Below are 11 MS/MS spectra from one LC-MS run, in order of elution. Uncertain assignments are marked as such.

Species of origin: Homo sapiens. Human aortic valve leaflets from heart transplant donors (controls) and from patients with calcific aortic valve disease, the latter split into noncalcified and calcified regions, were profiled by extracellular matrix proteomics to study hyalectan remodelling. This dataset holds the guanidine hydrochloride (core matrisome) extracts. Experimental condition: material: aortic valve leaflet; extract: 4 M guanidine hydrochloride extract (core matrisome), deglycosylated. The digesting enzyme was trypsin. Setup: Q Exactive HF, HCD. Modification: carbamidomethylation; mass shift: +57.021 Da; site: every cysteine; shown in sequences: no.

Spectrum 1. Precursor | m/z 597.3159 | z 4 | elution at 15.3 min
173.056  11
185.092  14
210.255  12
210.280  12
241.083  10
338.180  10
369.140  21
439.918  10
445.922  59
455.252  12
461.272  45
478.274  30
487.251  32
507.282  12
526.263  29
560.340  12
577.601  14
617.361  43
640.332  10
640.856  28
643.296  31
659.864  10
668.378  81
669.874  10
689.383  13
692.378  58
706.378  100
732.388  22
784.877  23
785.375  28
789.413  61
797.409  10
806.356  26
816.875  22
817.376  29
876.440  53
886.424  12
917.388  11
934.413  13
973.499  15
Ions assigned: y5 461.272, y6 +V 560.340, y7 +G 617.361, y8 +N[Deamidated] 732.388, y9 +G 789.413, y10 +S 876.440, y11 +P 973.499, y11 2+ 487.251, b12 2+ 640.856, b13 2+ +M 706.378, b2-H2O 185.092, int. GN[Deamidated] 173.056
Match: TTTRPTRPKPSGMPSGN[Deamidated]GVGTGVK as its M+2 isotope (highly likely, 90%)
PTMs: deamidation on N17 | Bond coverage: 8 of 23 | Stretches of unproven order: T1-G12, G20-K24

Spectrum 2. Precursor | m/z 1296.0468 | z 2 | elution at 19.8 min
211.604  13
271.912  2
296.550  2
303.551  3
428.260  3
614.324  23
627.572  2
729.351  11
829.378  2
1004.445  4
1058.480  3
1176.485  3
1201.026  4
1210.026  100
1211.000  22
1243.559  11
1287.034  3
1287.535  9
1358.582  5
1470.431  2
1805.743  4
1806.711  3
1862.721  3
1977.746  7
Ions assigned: y4 428.260, y6 +GE 614.324, y7 +D 729.351, y12 1243.559, y13 +D 1358.582, y20 2+ 1004.445, y25 2+ 1210.026, b20 1862.721, b21 +D 1977.746, y25-H2O 2+ 1201.026, p-H2O 2+ 1287.034, p-NH3 2+ 1287.535
Match: GDP[Oxidation]GPSGPP[Oxidation]GPP[Oxidation]GDDGERGDDGEVGPR (less likely, 25%)

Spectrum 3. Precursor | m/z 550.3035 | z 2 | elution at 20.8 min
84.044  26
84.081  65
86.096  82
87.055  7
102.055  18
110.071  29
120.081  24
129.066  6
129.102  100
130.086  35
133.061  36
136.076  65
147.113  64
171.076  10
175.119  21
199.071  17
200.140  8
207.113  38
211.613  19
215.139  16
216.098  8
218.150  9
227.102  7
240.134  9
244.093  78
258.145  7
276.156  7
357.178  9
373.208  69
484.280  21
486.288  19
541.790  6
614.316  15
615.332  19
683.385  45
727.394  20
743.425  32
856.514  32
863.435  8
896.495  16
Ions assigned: y1 +K 147.113, y2 +E 276.156, y3 +P 373.208, y4 +L 486.288, y5 +E 615.332, y6 +K 743.425, y7 +L 856.514, b2 +N[Deamidated]Q 244.093, b3 +L 357.178, b5 +KE 614.316, b6 +L 727.394, y1-H2O 129.102, y1-NH3 130.086, y2-H2O 258.145, y8-NH3 2+ 484.280, a2 216.098, p-NH3 2+ 541.790, int. PE 227.102, imm E-H2O 84.044, imm K-NH3 84.081, imm L/I 86.096, imm E 102.055
Match: N[Deamidated]QLKELPEK (about even, 60%); NQ[Deamidated]LKELPEK (less likely, 35%)

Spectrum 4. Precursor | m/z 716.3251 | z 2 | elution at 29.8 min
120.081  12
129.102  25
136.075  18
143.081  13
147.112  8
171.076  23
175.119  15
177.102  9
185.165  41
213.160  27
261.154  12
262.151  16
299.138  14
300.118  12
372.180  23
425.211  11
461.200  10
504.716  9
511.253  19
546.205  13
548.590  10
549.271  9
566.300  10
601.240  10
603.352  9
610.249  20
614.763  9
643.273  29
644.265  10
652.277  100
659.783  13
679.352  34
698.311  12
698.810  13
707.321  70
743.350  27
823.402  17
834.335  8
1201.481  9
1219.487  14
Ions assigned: y1 +K 147.112, y3 +GG 261.154, y5 +SY 511.253, y11 1219.487, y11 2+ 610.249, y12 2+ +V 659.783, b2 +IV 213.160, y1-H2O 129.102, y11-H2O 1201.481, y11-H2O 2+ 601.240, a2 185.165, p-H2O 2+ 707.321, imm Y 136.075
Match: IVLGQEQDSYGGK, carrying a calcium ion in place of two protons (+37.947 Da) at an undetermined site (about even, 40%)

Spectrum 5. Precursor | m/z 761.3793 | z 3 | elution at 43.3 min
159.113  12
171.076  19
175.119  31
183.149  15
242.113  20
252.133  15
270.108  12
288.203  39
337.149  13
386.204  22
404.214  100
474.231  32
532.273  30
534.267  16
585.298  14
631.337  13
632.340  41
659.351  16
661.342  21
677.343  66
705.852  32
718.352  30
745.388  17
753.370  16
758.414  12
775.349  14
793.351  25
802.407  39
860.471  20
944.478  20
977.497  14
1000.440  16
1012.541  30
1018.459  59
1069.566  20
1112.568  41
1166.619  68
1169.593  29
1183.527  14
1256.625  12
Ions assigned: y1 +R 175.119, y7 745.388, y12 1166.619, y16-NH3 2+ 753.370
Match: GAPGN[Deamidated]RGFPGSDGLPGPKGAQGER as its M+2 isotope (less likely, 35%); GAPGNRGFPGSDGLPGPKGAQGER as its M+3 isotope (less likely, 5%)

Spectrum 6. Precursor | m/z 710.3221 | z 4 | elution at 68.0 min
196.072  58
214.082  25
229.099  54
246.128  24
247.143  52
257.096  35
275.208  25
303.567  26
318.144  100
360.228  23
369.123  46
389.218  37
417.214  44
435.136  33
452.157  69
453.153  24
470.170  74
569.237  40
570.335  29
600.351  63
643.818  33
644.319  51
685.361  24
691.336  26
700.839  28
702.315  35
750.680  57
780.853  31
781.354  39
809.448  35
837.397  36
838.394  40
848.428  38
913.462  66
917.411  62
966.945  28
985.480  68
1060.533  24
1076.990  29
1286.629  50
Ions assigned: y2 +KK 275.208, y5 +ASH 570.335, y6 +D 685.361, y7 +Y 848.428, y8 +H 985.480, y11 +PGF 1286.629, y11 2+ 643.818, y12 2+ +N 700.839, y13 2+ +C 780.853, y14 2+ +L 837.397, y15 2+ +C 917.411, y16 2+ +V 966.945, y18 2+ +GY 1076.990, y19 3+ +P 750.680, a2 246.128, int. PGY 318.144, int. VPGY 417.214, y11 2+ iso1 644.319, y13 2+ iso1 781.354
Match: CLN[Deamidated]TVPGYVCLCNPGFHYDASHKK (more likely than not, 75%); CLNTVPGYVCLCNPGFHYDASHKK as its M+1 isotope (less likely, 10%)

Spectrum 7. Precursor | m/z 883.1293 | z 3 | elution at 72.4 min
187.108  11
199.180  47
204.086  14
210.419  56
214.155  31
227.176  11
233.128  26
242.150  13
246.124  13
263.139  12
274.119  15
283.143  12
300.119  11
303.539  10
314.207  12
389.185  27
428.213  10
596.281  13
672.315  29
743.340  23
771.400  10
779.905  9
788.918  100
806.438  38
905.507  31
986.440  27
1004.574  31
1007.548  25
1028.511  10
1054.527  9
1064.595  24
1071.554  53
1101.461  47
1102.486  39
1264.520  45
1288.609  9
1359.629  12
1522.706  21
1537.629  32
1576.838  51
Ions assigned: y8 806.438, y9 +V 905.507, y10 +V 1004.574, y16 1576.838, y16 2+ 788.918, b10 1071.554, y16-H2O 2+ 779.905, b10-CH4SO 1007.548, b10-NH3 1054.527, int. PDS 300.119, int. SGLM 389.185
Match: TGPM[Oxidation]KEINLAPDSSSVVVSGLMVATK (less likely, 25%); TGP[Oxidation]MKEINLAPDSSSVVVSGLMVATK (less likely, 15%)

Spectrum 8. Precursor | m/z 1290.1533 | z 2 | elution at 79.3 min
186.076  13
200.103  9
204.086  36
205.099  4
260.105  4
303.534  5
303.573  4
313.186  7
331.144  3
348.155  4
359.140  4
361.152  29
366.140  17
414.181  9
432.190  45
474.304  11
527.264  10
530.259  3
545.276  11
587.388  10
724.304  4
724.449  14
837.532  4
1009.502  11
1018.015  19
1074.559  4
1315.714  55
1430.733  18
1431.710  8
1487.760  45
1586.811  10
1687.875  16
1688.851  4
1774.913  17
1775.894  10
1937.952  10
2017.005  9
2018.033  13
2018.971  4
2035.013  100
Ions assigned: y4 474.304, y5 +L 587.388, y6 +H 724.449, y7 +L 837.532, y11 1315.714, y12 +N[Deamidated] 1430.733, y13 +G 1487.760, y14 +V 1586.811, y15 +T 1687.875, y16 +S 1774.913, y17 +Y 1937.952, y18 +P 2035.013, y18 2+ 1018.015, y19 2+ +L 1074.559, b3 +TMQ 361.152, b4 +A 432.190, b5 +L 545.276, y18-H2O 2017.005, y18-NH3 2+ 1009.502, b4-H2O 414.181, b5-H2O 527.264, a2 205.099, int. QA 200.103, int. MQ 260.105, int. QAL 313.186, int. MQA 331.144, int. PYS 348.155
Match: TMQALPYSTVGN[Deamidated]SNNYLHLSVLR (almost certain, 98%)
PTMs: deamidation on N12 | Bond coverage: 14 of 22 | Stretches of unproven order: T1-Q3, S13-Y16, S20-R23

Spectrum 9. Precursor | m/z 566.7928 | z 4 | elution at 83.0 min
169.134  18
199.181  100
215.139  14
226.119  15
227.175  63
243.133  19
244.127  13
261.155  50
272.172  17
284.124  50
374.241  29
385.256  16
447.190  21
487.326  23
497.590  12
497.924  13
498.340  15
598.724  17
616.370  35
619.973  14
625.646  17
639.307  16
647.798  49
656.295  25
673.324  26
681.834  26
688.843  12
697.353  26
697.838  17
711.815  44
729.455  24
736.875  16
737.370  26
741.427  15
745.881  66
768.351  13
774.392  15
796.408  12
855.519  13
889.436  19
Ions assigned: y2 +NK 261.155, y3 +L 374.241, y4 +I 487.326, y5 +E 616.370, y6 +L 729.455, y12 2+ 697.353, y13 2+ +P 745.881, y14 2+ +T 796.408, y16 2+ +AD 889.436, b2 +LL 227.175, b7 774.392, y2-NH3 244.127, y11-NH3 2+ 639.307, y12-NH3 2+ 688.843, y13-H2O 2+ 736.875, y13-NH3 2+ 737.370, a2 199.181, int. LE-CO 215.139, int. LE 243.133, int. PAD 284.124, int. YPAD 447.190
Match: LLYPADTPVGNDQLLEILNK with a calcium ion in place of two protons (+37.947 Da) (unlocalised) (highly likely, 90%)

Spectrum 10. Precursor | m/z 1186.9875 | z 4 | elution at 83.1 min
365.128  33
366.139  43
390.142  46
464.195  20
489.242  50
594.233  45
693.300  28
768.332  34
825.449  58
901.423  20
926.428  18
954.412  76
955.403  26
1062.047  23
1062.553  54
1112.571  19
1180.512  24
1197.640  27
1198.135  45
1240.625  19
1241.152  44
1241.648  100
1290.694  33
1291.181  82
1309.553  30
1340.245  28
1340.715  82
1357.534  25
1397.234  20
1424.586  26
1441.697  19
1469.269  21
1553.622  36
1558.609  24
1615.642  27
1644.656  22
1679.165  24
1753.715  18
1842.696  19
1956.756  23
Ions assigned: y3 +CPN 390.142, y5 +FG 594.233, y6 +V 693.300, b6 768.332, b7 +W 954.412, b9 +PE 1180.512, b10 +E 1309.553, b11 +D 1424.586, b12 +E 1553.622, b15 +CQD 1956.756, b24 2+ 1558.609, b27 2+ +LGA 1679.165, int. FGC 365.128, int. VFGC 464.195
Match: DTWVEHWPEEDECQDEENQKQCQDLGAFTESMVVFGCPN as its M+1 isotope (more likely than not, 70%); DTWVEHWPEEDECQDEEN[Deamidated]QKQCQDLGAFTESMVVFGCPN (less likely, 10%)

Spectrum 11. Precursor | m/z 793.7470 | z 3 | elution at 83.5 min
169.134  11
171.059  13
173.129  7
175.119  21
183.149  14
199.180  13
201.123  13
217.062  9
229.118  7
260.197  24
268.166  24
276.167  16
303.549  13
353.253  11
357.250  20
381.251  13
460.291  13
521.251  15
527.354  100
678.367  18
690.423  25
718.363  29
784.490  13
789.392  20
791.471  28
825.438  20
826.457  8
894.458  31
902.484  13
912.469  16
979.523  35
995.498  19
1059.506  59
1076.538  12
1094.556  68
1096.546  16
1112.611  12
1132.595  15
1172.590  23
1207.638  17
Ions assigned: y2 +IK 260.197, y5 +PGI 527.354, y6 +Y 690.423, y7 +T 791.471, y9 +GM 979.523, y10 +D 1094.556, y11 +I 1207.638, b4 460.291, b19 2+ 1059.506, y10-H2O 1076.538, int. ID-CO 201.123, int. ID 229.118, int. PGI 268.166, int. PGII 381.251
Match: KAFITN[Deamidated]FSM[Oxidation]IIDGMTYPGIIK as its M+2 isotope (highly likely, 85%)
PTMs: deamidation on N6 and oxidation on M9 | Bond coverage: 8 of 20 | Stretches of unproven order: K1-I4, T5-I10, G13-M14, P17-I19, I20-K21